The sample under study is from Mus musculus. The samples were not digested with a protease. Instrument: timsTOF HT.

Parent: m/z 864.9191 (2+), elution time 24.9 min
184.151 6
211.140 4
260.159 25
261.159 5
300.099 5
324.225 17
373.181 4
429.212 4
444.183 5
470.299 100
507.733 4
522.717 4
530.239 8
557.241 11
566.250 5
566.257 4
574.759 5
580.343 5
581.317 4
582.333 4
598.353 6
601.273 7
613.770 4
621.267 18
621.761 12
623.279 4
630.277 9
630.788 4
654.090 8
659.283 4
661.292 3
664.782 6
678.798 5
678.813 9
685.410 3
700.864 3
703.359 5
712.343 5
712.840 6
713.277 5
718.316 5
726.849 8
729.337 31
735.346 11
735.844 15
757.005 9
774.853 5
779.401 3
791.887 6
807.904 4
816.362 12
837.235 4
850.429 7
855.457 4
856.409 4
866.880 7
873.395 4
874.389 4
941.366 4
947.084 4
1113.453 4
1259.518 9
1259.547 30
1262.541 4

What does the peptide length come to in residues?
Number of residues: 16.

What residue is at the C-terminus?
Glutamine [Q].

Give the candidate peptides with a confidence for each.
(ac)-MEARAQSGNGSQPLLQ
Reliability: 99%
Could also be: none in contention

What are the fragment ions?
  260.159 y(2)
  470.299 y(4)
  530.239 b(4)
  557.241 b(11)-H2O++
  566.250 b(11)++
  598.353 y(5)
  601.273 b(5)
  621.267 b(12)-H2O++
  621.761 b(12)-NH3++
  630.277 b(12)++
  678.798 b(13)++
  729.337 b(6)
  735.346 b(14)++
  735.844 b(14)++ 13C
  791.887 b(15)++
  816.362 b(7)
  856.409 precursor-NH3++
  873.395 b(8)
  1113.453 b(11)-H2O
  1259.547 b(12)

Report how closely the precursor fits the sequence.
The m/z calculates to 864.9203, so the error is -1.4 ppm.

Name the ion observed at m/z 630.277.
m/z 630.277 is assigned as b(12)++, that is, the first 12 residues (MEARAQSGNGSQ), charge 2+.

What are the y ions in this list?
y2, y4 and y5.